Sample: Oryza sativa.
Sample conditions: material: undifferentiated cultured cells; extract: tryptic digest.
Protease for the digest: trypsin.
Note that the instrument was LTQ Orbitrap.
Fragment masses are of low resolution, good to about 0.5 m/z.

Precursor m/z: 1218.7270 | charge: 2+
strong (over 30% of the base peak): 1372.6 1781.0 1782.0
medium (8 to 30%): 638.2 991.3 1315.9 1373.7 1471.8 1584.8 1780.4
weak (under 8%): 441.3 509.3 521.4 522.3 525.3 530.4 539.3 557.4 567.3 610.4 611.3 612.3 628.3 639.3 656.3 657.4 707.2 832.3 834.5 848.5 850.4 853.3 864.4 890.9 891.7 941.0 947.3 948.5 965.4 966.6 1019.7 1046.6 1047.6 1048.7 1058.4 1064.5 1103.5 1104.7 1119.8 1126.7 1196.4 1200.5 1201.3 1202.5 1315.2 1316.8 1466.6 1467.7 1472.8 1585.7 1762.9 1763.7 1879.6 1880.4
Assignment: ALGVDTVPVLVGPVSYLLLSKPAK
How sure: 90%
Also possible: none
Precursor mass error: -0.4 ppm
Share of listed intensity explained: 83%
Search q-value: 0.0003
Observed mass: 2435.439 Da
Annotated peaks: {"b6": 557.4, "b7-18": 638.2, "b7-18 iso1": 639.3, "b7": 656.3, "b7 iso1": 657.4, "y17^2": 890.9, "b10-18": 947.3, "b10-18 iso1": 948.5, "b10": 965.4, "b10 iso1": 966.6, "y19^2": 991.3, "b11-18": 1046.6, "b11-18 iso1": 1047.6, "y20^2": 1048.7, "b12-18": 1103.5, "b12-18 iso1": 1104.7, "y12": 1315.9, "y12 iso1": 1316.8, "y13": 1372.6, "y13 iso1": 1373.7, "y14": 1471.8, "y14 iso1": 1472.8, "y15": 1584.8, "y15 iso1": 1585.7, "y17-18": 1762.9, "y17-18 iso1": 1763.7, "y17": 1781.0, "y17 iso1": 1782.0}